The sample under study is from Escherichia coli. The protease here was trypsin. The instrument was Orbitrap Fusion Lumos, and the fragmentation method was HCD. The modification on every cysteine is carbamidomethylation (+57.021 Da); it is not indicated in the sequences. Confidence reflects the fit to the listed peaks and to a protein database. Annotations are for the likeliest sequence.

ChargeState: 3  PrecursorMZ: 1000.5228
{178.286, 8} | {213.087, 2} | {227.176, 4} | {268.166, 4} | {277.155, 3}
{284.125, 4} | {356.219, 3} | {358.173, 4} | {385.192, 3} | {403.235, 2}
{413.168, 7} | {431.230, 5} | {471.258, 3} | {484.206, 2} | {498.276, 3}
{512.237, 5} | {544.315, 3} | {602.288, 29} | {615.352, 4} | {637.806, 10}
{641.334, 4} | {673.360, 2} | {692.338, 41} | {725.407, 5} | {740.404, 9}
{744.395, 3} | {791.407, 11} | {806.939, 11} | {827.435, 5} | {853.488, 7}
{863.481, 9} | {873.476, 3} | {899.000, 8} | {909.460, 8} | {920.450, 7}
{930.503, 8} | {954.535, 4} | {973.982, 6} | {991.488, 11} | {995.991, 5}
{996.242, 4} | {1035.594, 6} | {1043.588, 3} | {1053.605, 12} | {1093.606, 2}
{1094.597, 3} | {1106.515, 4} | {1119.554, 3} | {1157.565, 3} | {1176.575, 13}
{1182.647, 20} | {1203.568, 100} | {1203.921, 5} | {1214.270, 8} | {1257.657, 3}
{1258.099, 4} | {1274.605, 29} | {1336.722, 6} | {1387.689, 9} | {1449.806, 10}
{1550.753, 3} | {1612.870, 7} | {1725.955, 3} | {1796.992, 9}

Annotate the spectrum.
y5 692.338
y6 +V 791.407
y7 +E 920.450
y8 +A 991.488
y9 +D 1106.515
y10 +P 1203.568
y10 2+ 602.288
y11 +A 1274.605
y11 2+ 637.806
y12 +I 1387.689
y13 +Y 1550.753
y16 2+ +PGL 909.460
y17 2+ +E 973.982
b2 +IL 227.176
b3 +E 356.219
b6 +PGM 641.334
b7 +V 740.404
b8 +L 853.488
b9 +T 954.535
b10 +V 1053.605
b11 +E 1182.647
b13 +PG 1336.722
b14 +L 1449.806
b15 +Y 1612.870
b16 +I 1725.955
b17 +A 1796.992
b10-H2O 1035.594
int PD 213.087
int PGL 268.166
int LY 277.155
int EPG 284.125
int PGMV 385.192
int PDAE 413.168
int PGLY 431.230
int PGMVL 498.276
int PDAEV 512.237
int PGLYI 544.315
int PGLYIA 615.352

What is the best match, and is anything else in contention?
ILEPGMVLTVEPGLYIAPDAEVPEQYR
How sure: 0.99
Alternative assignments: none

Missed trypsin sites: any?
None were missed.

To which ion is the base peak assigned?
m/z 1203.568 is labelled y10, which refers to the last 10 residues (PDAEVPEQYR), charge 1+.

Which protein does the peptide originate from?
Xaa-Pro aminopeptidase (pepP, P15034), residues 374 to 400.

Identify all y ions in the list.
y5, y6, y7, y8, y9, y10, y11, y12, y13, y16 and y17.